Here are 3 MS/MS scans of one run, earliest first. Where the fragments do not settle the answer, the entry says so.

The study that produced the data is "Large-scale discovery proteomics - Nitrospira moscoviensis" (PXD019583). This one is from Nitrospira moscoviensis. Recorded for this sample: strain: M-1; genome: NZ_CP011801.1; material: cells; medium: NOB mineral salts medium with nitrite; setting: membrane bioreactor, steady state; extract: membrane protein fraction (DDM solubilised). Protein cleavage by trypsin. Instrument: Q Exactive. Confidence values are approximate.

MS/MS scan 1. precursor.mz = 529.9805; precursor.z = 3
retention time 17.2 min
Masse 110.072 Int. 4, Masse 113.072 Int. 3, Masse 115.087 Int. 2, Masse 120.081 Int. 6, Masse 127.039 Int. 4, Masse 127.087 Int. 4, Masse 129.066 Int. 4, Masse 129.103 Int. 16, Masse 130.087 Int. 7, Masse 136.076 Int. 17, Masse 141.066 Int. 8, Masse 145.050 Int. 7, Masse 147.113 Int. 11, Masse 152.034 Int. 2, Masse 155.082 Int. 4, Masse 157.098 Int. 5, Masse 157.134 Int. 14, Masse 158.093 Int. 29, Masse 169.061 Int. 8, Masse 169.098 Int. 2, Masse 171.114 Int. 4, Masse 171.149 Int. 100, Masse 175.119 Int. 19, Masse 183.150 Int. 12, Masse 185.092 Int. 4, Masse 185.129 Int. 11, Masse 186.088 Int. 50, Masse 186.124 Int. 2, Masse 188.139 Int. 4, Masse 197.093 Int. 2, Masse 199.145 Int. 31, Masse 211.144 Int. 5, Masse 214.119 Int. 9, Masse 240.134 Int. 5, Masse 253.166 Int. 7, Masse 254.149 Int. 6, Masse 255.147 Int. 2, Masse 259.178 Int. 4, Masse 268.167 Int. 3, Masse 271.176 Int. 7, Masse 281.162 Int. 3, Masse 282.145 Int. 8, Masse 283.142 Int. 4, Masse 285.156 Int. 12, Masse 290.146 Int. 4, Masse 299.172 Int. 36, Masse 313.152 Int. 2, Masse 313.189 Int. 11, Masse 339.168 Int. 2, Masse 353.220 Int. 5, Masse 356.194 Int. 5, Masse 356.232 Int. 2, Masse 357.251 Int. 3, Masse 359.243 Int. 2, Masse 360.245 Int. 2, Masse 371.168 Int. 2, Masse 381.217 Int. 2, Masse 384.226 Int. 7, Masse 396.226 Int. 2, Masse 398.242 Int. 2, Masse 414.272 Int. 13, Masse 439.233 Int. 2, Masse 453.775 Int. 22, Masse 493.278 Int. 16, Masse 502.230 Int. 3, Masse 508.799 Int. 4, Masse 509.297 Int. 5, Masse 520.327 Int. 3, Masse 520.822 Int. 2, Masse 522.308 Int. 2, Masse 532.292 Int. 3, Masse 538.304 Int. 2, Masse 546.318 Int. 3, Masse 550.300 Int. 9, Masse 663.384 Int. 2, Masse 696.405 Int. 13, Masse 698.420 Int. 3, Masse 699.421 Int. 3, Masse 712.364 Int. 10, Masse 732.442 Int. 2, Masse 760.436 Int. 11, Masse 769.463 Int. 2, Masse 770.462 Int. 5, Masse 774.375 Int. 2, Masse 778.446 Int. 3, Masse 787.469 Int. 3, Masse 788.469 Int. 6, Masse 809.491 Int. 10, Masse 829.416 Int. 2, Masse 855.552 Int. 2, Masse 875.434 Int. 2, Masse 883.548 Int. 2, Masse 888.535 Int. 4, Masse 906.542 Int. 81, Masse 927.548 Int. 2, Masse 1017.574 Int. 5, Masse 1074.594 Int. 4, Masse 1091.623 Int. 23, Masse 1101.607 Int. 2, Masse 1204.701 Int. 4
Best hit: VVNAIGQPID[Dehydrated]GKGPIK - fairly high, 85%; alternatively other - very low, 15%
Elemental formula: C72H122N20O20
Monoisotopic mass: 1586.9144 Da
Mass error: +3.3 ppm
Fragment matches: 127.087 [int(GP-28)] | 129.103 [y1-18] | 130.087 [y1-17] | 147.113 [y1] | 155.082 [int(GP)] | 157.134 [int(AI-28)] | 158.093 [int(NA-28)] | 171.114 [int(IG)] | 171.149 [a2] | 183.150 [int(PI-28)] | 185.129 [int(AI)] | 186.088 [int(NA)] | 186.124 [int(GK)] | 199.145 [b2] | 211.144 [int(PI)] | 214.119 [int(VN)] | 268.167 [int(GPI)] | 283.142 [int(GQP)] | 285.156 [int(VNA)] | 299.172 [int(NAI)] | 313.189 [b3] | 356.194 [int(NAIG)] | 356.232 [a4] | 357.251 [y3] | 384.226 [b4] | 396.226 [int(IGQP)] | 398.242 [int(VNAI)] | 414.272 [y4] | 453.775 [y9(2+)] | 493.278 [int(PID[Dehydrated]GK)] | 508.799 [y10-18(2+)] | 509.297 [y10-17(2+)] | 546.318 [y11(2+)] | 550.300 [int(PID[Dehydrated]GKG)] | 696.405 [y7] | 809.491 [y8] | 888.535 [y9-18] | 906.542 [y9] | 1017.574 [y10-17] | 1074.594 [y11-17] | 1091.623 [y11] | 1204.701 [y12]

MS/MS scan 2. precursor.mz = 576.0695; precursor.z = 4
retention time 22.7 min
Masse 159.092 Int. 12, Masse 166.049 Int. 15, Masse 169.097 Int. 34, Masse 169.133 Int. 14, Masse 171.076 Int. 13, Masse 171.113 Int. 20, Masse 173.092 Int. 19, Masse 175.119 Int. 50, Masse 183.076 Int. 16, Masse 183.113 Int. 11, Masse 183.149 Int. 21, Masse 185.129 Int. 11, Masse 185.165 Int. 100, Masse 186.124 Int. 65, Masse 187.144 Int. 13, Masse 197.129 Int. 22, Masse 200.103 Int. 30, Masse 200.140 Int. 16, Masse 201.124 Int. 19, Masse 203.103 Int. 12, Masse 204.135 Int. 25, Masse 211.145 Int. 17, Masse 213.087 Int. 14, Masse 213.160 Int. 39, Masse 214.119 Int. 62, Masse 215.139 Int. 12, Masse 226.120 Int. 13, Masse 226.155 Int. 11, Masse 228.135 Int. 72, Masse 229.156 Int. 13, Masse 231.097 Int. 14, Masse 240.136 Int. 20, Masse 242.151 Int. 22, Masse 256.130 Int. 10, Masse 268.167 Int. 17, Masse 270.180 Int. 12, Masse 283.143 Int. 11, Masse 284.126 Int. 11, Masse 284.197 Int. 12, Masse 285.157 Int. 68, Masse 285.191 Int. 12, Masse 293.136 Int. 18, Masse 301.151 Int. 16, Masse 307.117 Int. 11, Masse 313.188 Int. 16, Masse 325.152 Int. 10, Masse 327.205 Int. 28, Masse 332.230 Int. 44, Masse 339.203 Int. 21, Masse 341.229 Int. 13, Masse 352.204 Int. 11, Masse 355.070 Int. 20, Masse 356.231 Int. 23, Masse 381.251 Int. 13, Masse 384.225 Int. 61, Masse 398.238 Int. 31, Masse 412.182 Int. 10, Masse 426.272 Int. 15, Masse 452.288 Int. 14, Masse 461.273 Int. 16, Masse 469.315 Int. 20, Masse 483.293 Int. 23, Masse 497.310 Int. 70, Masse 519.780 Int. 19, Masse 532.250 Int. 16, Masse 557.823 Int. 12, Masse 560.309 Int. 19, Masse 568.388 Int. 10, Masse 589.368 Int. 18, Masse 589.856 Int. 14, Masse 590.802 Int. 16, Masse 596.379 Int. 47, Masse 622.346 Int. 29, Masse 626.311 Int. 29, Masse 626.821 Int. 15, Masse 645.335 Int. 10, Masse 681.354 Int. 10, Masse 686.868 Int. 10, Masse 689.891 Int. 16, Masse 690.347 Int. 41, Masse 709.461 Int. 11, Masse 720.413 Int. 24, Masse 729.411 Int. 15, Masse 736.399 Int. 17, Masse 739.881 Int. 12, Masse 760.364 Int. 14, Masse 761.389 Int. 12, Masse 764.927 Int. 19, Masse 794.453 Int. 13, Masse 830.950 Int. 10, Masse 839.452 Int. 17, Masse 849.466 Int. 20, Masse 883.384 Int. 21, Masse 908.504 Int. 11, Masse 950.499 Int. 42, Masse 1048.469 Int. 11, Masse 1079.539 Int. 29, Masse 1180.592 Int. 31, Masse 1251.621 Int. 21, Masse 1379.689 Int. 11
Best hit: IVGGVAVINVGAATETEMKEKK[Carbamidomethyl] - low, 50%; alternatively IVGGVAVINVGAATETEMKEK[Carbamidomethyl]K - very low, 25%; alternatively other - very low, 25%
Fragment matches under the best match: 185.165 [a2] | 186.124 [y1-18] | 197.129 [y4(3+)] | 200.103 [int(GAA)] | 204.135 [y1] | 213.160 [b2] | 214.119 [int(VGG)] | 228.135 [int(GVA)] | 270.180 [b3] | 284.197 [int(AVI)] | 285.157 [int(GGVA)] | 301.151 [int(GAAT)] | 313.188 [int(VGGV)] | 327.205 [b4] | 332.230 [y2] | 384.225 [int(INVG)] | 398.238 [int(AVIN)] | 426.272 [b5] | 461.273 [y3] | 469.315 [a6] | 497.310 [b6] | 589.368 [y4] | 590.802 [y9(2+)] | 596.379 [b7] | 626.311 [y10(2+)] | 690.347 [y12(2+)] | 709.461 [b8] | 720.413 [y5] | 739.881 [y13(2+)] | 950.499 [y7] | 1079.539 [y8] | 1180.592 [y9] | 1251.621 [y10] | 1379.689 [y12]

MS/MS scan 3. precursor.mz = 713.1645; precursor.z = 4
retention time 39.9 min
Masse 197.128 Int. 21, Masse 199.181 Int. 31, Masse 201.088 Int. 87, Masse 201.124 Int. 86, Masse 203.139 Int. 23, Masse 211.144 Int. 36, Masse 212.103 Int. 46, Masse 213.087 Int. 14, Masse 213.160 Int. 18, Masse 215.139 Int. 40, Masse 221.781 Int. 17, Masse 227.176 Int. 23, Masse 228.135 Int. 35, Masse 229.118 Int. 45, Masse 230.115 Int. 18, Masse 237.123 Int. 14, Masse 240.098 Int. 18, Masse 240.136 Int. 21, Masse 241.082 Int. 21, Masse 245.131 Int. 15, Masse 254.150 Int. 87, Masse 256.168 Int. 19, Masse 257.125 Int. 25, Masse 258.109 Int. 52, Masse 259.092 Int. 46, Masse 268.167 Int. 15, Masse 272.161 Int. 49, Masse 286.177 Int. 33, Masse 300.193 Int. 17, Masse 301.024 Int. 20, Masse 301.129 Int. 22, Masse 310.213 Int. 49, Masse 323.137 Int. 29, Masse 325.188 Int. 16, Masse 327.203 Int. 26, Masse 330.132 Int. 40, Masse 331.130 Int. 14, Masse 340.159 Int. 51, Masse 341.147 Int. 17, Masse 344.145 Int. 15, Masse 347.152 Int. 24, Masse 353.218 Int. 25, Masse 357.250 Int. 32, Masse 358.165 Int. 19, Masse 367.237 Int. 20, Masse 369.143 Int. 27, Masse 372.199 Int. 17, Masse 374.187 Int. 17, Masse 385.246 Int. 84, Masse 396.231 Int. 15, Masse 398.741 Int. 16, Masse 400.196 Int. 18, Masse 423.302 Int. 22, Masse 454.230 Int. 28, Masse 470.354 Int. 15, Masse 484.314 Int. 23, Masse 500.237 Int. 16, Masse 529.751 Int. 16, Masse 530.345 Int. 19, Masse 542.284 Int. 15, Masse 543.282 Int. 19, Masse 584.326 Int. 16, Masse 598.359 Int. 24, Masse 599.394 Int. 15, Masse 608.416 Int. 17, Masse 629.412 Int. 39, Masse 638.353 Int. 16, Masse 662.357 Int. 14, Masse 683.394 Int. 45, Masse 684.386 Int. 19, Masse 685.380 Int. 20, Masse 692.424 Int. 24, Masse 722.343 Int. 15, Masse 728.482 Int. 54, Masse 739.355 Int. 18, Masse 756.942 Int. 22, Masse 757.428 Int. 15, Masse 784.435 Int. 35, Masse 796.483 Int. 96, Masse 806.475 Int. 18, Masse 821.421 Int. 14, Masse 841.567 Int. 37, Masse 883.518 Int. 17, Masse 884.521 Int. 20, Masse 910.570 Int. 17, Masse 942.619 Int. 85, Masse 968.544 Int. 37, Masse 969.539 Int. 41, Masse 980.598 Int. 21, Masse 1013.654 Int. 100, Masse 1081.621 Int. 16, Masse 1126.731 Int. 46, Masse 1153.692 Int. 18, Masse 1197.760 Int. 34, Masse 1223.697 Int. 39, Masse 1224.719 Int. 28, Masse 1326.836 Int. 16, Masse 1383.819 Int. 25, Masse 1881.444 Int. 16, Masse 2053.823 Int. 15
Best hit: MGK[Carbamidomethyl]PLVIIAEEVEGEALATLVVNKLR - very low, 35%; alternatively [Carbamidomethyl]-MGKPLVIIAEEVEGEALATLVVNKLR - very low, 35%; alternatively other - very low, 30%
Fragment matches under the best match: 240.098 [int(GEA-18)] | 256.168 [int(ALA)] | 258.109 [int(GEA)] | 268.167 [int(LAT-18)] | 286.177 [int(LAT)] | 310.213 [int(PLV)] | 330.132 [int(AEE)] | 358.165 [int(EEV)] | 374.187 [b3] | 385.246 [int(ATLV)] | 398.741 [b7(2+)] | 423.302 [int(PLVI)] | 530.345 [y4] | 584.326 [b5] | 599.394 [y11(2+)] | 629.412 [y5] | 683.394 [b6] | 685.380 [y19(3+)] | 692.424 [y13(2+)] | 728.482 [y6] | 756.942 [y14(2+)] | 796.483 [b7] | 806.475 [y15(2+)] | 841.567 [y7] | 942.619 [y8] | 980.598 [b9] | 1013.654 [y9] | 1126.731 [y10] | 1197.760 [y11] | 1326.836 [y12] | 1383.819 [y13]